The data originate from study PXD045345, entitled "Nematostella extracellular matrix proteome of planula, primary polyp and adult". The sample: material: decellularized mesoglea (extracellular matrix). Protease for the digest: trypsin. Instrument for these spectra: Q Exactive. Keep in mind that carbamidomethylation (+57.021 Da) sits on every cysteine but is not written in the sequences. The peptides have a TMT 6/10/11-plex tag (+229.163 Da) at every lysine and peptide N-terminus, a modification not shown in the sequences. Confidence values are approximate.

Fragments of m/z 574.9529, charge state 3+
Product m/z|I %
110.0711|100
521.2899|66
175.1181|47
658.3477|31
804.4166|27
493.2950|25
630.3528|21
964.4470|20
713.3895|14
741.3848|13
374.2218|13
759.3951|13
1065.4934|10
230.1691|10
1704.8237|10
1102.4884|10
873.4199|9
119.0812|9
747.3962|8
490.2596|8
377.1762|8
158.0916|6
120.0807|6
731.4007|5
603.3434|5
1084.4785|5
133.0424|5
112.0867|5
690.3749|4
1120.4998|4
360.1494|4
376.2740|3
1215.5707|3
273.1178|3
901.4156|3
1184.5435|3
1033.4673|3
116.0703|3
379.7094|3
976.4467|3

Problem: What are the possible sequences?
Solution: SGFHTCGGSLISDR
Chance of being right: 99%
Runners-up: none

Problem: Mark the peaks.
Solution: 110.0711: immonium H; 521.2899: b3+; 175.1181: y1+; 658.3477: b4+; 804.4166: y8+; 493.2950: a3+; 630.3528: a4+; 964.4470: y9+; 741.3848: b5-H2O+; 374.2218: b2+; 759.3951: b5+; 1065.4934: y10+; 230.1691: tag ion; 1102.4884: b9-H2O+; 747.3962: y7+; 490.2596: y4+; 377.1762: y3+; 158.0916: y1-NH3+; 120.0807: immonium F; 731.4007: a5+; 603.3434: y5+; 133.0424: immonium C(cam); 112.0867: immonium R-NH3; 690.3749: y6+; 1120.4998: b9+; 360.1494: y3-NH3+; 1215.5707: b10-H2O+; 273.1178: y2-NH3+; 901.4156: b6-H2O+; 1184.5435: y11-H2O+; 1033.4673: b8+; 976.4467: b7+

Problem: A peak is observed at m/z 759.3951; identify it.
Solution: The identity of the m/z 759.3951 peak is b5+: the first 5 residues (SGFHT), charge 1+.